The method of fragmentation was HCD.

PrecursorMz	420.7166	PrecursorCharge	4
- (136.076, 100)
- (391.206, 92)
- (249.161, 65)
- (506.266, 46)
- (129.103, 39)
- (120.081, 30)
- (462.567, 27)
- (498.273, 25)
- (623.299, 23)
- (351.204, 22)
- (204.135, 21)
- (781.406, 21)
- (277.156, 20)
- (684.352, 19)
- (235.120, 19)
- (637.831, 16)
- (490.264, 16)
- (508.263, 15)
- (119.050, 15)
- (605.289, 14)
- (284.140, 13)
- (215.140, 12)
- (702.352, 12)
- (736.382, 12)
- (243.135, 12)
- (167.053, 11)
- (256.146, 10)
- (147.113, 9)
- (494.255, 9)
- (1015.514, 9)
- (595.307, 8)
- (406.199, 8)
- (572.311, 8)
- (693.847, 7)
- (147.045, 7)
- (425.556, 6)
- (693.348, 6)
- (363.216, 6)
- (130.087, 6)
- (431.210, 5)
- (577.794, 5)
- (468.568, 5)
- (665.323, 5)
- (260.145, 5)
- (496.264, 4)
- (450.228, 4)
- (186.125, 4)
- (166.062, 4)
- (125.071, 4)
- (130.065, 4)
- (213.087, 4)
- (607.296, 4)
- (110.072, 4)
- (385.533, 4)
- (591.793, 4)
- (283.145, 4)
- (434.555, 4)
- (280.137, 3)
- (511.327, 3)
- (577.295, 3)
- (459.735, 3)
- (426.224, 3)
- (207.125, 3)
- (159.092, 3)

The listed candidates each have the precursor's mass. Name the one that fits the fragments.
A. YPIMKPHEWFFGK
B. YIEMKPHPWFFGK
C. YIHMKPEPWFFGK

Choice B, YIEMKPHPWFFGK. Number of matched b and y ions: 8 for A, 20 for B and 14 for C.

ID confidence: 99%
Fragment matches:
136.076 Imm-Y
391.206 y6 2+
249.161 a2
506.266 y12 3+
129.103 y1-H2O
120.081 Imm-F
498.273 y4
351.204 y3
204.135 y2
781.406 y6
277.156 b2
684.352 y5
235.120 PH internal
637.831 y10 2+
508.263 y8 2+
284.140 PW internal
215.140 IE-CO internal
702.352 y11 2+
243.135 IE internal
256.146 PW-CO internal
147.113 y1
494.255 MKPH internal
1015.514 y8
406.199 b3
572.311 y9 2+
693.847 y11-H2O 2+ 13C
425.556 y10 3+
693.348 y11-H2O 2+
363.216 KPH internal
130.087 y1-NH3
431.210 PWF internal
468.568 y11 3+
665.323 PHPWF internal
260.145 MK internal
450.228 b7 2+
186.125 y2-H2O
110.072 Imm-H
591.793 b9 2+
459.735 y7 2+
207.125 PH-CO internal
159.092 Imm-W